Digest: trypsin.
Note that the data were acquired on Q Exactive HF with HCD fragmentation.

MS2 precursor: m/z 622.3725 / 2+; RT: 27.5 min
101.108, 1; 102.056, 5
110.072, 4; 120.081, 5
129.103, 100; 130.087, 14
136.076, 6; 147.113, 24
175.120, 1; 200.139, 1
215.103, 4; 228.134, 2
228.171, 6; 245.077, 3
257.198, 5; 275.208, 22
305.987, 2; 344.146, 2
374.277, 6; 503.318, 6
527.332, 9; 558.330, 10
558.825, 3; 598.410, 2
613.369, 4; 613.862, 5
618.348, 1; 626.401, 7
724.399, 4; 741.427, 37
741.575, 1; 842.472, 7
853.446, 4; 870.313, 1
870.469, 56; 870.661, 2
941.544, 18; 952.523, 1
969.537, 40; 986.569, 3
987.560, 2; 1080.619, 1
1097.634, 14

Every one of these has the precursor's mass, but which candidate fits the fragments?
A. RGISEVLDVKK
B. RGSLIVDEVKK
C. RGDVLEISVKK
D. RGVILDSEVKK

The answer is B, RGSLIVDEVKK. Looking at matched b and y ions, we get 6 for A, 11 for B, 6 for C and 8 for D.

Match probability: 99%
Fragment ions:
mz,ion
147.113,y(1)
275.208,y(2)
374.277,y(3)
503.318,y(4)
618.348,y(5)
527.332,b(5)
626.401,b(6)
741.427,b(7)
870.469,b(8)
969.537,b(9)
1097.634,b(10)
129.103,y(1)-H2O
130.087,y(1)-NH3
257.198,y(2)-H2O
724.399,b(7)-NH3
853.446,b(8)-NH3
842.472,a(8)
941.544,a(9)
613.369,prec-H2O++
613.862,prec-NH3++
215.103,internal VD
228.171,internal VK
245.077,internal DE
344.146,internal VDE
101.108,immonium K
102.056,immonium E